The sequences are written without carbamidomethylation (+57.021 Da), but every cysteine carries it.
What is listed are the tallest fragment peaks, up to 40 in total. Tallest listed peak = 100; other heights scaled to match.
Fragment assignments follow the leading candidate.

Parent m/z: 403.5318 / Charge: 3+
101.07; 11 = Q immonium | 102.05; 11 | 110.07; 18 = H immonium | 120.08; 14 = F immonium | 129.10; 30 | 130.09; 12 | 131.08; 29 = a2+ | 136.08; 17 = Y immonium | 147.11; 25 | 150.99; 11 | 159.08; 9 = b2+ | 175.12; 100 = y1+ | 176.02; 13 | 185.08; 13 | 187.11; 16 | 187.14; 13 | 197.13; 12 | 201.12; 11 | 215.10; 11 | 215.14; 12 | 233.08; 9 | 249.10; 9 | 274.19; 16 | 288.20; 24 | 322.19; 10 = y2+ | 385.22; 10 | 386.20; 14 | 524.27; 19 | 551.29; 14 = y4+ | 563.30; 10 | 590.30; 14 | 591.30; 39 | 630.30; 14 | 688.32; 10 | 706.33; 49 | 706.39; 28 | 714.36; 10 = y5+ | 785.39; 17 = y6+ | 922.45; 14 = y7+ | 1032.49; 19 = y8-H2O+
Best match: SAQHAYTQFR
P(correct): 0.99
Modified residues: none | Elemental formula: C53H77N17O16 | Precursor mass error: +0.1 ppm | Measured neutral mass: 1207.574 Da | Order not shown by the fragments: S1-A2, T7-Q8

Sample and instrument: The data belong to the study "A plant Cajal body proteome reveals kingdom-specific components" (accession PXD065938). The sample was prepared from Nicotiana benthamiana. Recorded for this sample: material: leaf nuclear fractions and isolated Cajal bodies; extract: fluorescence-activated sorted nuclei and particles, crosslink reversed; method: label-free, Orbitrap Exploris 480, top20 HCD; pooled peak list. Proteins were subjected to digestion with trypsin. These are deconvoluted peaks, so an ion of higher charge, the precursor included, can appear at its 1+ m/z.